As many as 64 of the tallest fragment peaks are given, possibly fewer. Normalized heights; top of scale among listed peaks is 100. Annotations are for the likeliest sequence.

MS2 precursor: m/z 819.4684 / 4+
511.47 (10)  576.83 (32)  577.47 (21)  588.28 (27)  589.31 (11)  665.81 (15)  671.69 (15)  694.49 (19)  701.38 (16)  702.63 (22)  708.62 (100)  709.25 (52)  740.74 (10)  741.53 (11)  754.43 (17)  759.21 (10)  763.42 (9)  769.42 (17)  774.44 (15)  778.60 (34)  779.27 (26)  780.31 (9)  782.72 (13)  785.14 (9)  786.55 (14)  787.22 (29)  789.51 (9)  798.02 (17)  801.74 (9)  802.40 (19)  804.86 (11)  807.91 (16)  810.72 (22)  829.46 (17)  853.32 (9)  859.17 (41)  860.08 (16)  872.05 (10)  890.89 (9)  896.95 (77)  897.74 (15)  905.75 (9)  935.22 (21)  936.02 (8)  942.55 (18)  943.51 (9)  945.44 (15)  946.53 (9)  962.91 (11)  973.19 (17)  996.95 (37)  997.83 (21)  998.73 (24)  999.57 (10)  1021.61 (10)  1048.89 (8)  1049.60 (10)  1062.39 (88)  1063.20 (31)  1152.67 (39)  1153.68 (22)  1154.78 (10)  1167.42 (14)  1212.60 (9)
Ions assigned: 588.28 y5 | 701.38 y6 | 829.46 y7 | 942.55 y8 | 1152.67 y10 | 576.83 y10 2+ | 798.02 y14 2+ | 905.75 b16 2+ | 1062.39 b19 2+ | 708.62 b19 3+ | 1167.42 b21 2+ | 778.60 b21 3+ | 996.95 b27 3+ | 859.17 b23 3+ or y23 3+ | 589.31 y5 13C | 943.51 y8 13C | 1153.68 y10 13C
Candidates: {"KTIEDLRNKIIAATIENAQPILQIDNARL": "very strong, 99%"}
Chemical formula: C143H248N42O45
Monoisotopic mass: 3273.8409 Da
Matched intensity: 40%
Bonds covered: 8 of 28
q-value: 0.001
Neutral mass: 3273.844 Da
Residues the ladder does not order: K1-I15, N17-Q19, P20-I21, D25-A27, R28-L29

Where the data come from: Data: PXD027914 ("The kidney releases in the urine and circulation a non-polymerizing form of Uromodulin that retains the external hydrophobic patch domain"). Source organism: Homo sapiens. Sample details: method: Orbitrap Fusion Lumos, chymotrypsin digest, CID. The protease used was chymotrypsin. Precursor fragmentation: CID. Fragment masses are of low resolution, good to about 0.5 m/z.